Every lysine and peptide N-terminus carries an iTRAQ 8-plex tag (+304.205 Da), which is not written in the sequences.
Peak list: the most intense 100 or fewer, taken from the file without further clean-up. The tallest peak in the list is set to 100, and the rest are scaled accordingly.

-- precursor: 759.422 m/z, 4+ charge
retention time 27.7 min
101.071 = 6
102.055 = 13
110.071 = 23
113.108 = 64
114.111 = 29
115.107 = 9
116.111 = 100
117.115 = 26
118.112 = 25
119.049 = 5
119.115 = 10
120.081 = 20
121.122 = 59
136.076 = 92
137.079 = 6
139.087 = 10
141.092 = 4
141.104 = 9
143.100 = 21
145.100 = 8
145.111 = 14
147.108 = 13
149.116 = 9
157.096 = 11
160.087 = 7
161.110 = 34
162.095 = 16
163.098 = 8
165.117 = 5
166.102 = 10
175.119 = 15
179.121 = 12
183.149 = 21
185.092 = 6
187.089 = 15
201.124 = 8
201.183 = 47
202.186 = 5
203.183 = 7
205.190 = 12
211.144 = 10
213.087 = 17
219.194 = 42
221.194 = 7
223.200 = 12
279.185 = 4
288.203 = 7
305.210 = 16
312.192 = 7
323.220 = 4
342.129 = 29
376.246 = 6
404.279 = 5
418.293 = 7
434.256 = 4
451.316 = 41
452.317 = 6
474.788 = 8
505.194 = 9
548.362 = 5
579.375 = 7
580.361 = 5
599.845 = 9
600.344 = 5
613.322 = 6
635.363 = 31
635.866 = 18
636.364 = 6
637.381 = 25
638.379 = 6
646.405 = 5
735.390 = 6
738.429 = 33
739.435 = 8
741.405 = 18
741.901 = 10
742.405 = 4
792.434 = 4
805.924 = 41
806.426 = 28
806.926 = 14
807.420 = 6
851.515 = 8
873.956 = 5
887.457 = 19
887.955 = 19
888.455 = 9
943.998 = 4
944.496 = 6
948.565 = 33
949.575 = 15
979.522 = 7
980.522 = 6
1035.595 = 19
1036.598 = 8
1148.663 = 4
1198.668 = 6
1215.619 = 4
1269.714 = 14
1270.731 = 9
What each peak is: 101.071 Imm-Q; 102.055 Imm-E; 113.108 reporter ion; 114.111 reporter ion; 115.107 reporter ion; 116.111 reporter ion; 117.115 reporter ion; 118.112 reporter ion; 119.115 reporter ion; 121.122 reporter ion; 136.076 Imm-Y; 137.079 Imm-Y M+1; 305.210 whole tag; 312.192 int PIT; 342.129 int PDE; 376.246 b1; 451.316 y1; 452.317 y1 M+1; 474.788 y6²⁺; 505.194 int PDEY; 580.361 y2; 599.845 b9²⁺; 600.344 b9²⁺ M+1; 635.363 b10²⁺; 635.866 b10²⁺ M+1; 636.364 b10²⁺ M+2; 637.381 y3; 638.379 y3 M+1; 738.429 y4; 739.435 y4 M+1; 741.405 b12²⁺; 741.901 b12²⁺ M+1; 742.405 b12²⁺ M+2; 805.924 b13²⁺; 806.426 b13²⁺ M+1; 806.926 b13²⁺ M+2; 851.515 y5; 887.457 b14²⁺; 887.955 b14²⁺ M+1; 888.455 b14²⁺ M+2; 943.998 b15²⁺; 944.496 b15²⁺ M+1; 948.565 y6; 949.575 y6 M+1; 1035.595 y7; 1036.598 y7 M+1; 1148.663 y8; 1198.668 b9; 1269.714 b10
Candidate peptides:
#1 ASRPQPSVAAPDEYLISPITGEK: high, 99%
Modified residues: only the fixed ones
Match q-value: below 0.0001
From protein: Splicing factor 3A subunit 1 (A0A3Q1GSA3)
Position in protein: 389-411
Neutral mass: 3033.659 Da

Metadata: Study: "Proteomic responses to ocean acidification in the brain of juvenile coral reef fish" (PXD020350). Sample: Acanthochromis polyacanthus. Enzymatic digestion was performed using trypsin. What were the spectra measured on? Q Exactive HF.